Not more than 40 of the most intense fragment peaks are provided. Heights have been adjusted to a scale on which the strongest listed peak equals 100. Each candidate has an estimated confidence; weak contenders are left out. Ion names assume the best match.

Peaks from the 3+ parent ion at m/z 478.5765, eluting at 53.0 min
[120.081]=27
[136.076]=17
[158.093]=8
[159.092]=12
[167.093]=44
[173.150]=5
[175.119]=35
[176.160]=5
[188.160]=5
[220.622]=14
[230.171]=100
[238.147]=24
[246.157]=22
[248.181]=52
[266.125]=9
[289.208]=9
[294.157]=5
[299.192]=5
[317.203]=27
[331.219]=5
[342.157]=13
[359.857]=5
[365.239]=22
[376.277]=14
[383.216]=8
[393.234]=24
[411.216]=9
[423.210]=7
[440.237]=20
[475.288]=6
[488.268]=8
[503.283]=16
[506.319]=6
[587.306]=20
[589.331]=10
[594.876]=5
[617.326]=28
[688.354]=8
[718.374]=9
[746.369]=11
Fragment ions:
m/z 175.119: y1
m/z 246.157: y2
m/z 440.237: y3
m/z 220.622: y3++
m/z 587.306: y4
m/z 294.157: y4++
m/z 688.354: y5
m/z 317.203: b1
m/z 503.283: b2
m/z 617.326: b3
m/z 746.369: b4
m/z 158.093: y1-NH3
m/z 423.210: y3-NH3
m/z 289.208: a1
m/z 475.288: a2
m/z 589.331: a3
m/z 718.374: a4
m/z 266.125: internal H[Carbamidomethyl]A
m/z 342.157: internal FH[Carbamidomethyl]
m/z 120.081: immonium F
m/z 159.092: immonium W
m/z 230.171: tag ion
Sequence: [TMT6plex]-SWNETFH[Carbamidomethyl]AR, probable
Theoretical neutral mass: 1432.7051 Da; Precursor mass error: +1.8 ppm; Intensity explained: 61%; Bond coverage: 8 of 8; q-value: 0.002

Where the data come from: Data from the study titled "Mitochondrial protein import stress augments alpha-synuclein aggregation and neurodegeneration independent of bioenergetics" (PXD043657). Sample species: Mus musculus. Experimental condition: material: spinal cord, Triton X-100 insoluble fraction; extract: 0.5% Triton X-100 insoluble fraction. enzyme=trypsin. MS/MS acquired on Orbitrap Fusion Lumos.